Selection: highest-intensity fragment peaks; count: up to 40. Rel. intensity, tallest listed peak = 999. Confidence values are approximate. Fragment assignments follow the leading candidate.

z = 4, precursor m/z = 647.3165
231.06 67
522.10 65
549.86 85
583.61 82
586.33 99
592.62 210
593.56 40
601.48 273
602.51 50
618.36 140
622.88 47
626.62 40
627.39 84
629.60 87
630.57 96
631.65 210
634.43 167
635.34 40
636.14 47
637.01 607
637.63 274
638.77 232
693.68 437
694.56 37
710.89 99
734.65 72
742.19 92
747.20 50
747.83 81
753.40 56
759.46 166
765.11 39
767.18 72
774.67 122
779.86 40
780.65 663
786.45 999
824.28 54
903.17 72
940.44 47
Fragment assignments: y10(2+) 586.33; y11(2+) +T 637.01; y12(2+) +I 693.68; y13(2+) +M[Oxidation] 767.18; y14(2+) +N 824.28; y14(3+) 549.86; y20(3+) 786.45; b2 +TE 231.06; b8 940.44; b10(2+) +NM[Oxidation] 601.48
Top candidate: TEVQHETDNM[Oxidation]ITEINALQEAKR
Conf.: probable
Runners-up: none
PTMs: oxidation on M10
Precursor mass error: -0.9 ppm
Neutral mass: 2585.237 Da
Residues the ladder does not order: T1-E2, V3-D8, E13-R22

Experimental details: Sampled organism(s): Magallana gigas. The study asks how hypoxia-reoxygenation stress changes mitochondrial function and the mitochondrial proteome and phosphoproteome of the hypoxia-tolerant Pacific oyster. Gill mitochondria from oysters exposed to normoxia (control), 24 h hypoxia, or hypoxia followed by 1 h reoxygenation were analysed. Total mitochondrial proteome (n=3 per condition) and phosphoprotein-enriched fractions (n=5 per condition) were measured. Conditions of this sample: material: gill mitochondria. Proteolytic enzyme: trypsin. Fragmentation was done with CID. Fragment m/z values are accurate only to about 0.5.